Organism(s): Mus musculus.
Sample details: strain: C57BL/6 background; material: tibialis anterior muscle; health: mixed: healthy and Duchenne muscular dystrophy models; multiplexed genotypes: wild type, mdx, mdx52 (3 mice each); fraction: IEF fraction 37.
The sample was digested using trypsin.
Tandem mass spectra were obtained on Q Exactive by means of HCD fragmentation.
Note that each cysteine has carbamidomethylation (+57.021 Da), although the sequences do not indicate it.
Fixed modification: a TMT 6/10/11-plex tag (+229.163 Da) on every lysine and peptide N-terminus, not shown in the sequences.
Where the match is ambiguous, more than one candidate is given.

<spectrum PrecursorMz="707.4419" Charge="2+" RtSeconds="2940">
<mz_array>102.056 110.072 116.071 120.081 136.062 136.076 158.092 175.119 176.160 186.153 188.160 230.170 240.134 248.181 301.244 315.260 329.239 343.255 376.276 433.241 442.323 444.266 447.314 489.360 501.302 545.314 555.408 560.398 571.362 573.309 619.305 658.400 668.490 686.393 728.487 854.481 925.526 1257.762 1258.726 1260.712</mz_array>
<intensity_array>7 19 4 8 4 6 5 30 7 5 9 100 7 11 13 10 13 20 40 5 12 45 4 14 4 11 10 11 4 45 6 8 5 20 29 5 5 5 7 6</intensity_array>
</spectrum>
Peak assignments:
ion	m/z
imm E	102.06
tag ion	230.17
int. PAA	240.13
a1+	301.24
b1+	329.24
y1+	376.28
b2+	444.27
y2+	489.36
a3+	545.31
y3+	560.40
b3+	573.31
a4+	658.40
b4+	686.39
y5+	728.49
b6+	854.48
b7+	925.53
Proposed sequence: VDELPAALK
Estimated confidence: high, 99%
Other contenders: none close
Modifications: only the fixed ones | Elemental formula: C59[13C]8H114N12[15N]2O18 | Theoretical neutral mass: 1412.8645 Da | Intensity explained: 64% | Cleavages seen: 7 of 8 | Species: Mus musculus | Stretches of unproven order: P5-A6